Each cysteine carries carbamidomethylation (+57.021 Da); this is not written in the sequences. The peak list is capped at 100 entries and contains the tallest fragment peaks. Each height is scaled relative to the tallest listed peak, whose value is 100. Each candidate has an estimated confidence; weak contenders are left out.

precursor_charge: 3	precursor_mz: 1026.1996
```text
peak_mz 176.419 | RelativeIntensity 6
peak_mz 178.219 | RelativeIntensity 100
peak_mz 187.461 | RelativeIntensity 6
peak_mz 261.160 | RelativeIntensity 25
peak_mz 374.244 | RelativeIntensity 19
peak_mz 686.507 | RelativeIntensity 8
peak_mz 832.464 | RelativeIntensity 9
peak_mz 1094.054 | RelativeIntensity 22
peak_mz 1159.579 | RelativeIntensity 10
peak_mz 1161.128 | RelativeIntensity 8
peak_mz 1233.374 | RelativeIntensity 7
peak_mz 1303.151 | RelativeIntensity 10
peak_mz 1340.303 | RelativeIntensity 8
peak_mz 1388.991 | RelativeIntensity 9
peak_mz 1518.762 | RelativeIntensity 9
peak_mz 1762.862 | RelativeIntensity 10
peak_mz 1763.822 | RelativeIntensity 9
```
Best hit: FLLVGQTMPTLLDEDLTK(+114.04)DGIEALSSR, 0.90
Modifications: a diglycine remnant of ubiquitin on K18; Theoretical neutral mass: 3075.5798 Da; Bond coverage: 7 of 26; Protein match: Ubiquitin carboxyl-terminal hydrolase 24 (USP24, Q9UPU5); Location: 1245-1271; Organism: Homo sapiens; Measured neutral mass: 3075.577 Da
Ions assigned: {"y_8+": 832.46, "y_13+": 1518.76, "y_15+": 1762.86, "y_19++": 1094.05, "y_20++": 1159.58, "b_2+": 261.16, "b_3+": 374.24}

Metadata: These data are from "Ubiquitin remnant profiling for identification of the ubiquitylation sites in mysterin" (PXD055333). The biological material was derived from Homo sapiens. Experimental condition: strain: HEK293T; material: cells; genotype: mysterin RING finger mutant (H4014N) overexpression; extract: K-ε-GG ubiquitin remnant peptide enrichment. Protein digestion was performed with trypsin. Data were collected with HCD fragmentation on Orbitrap Fusion Lumos.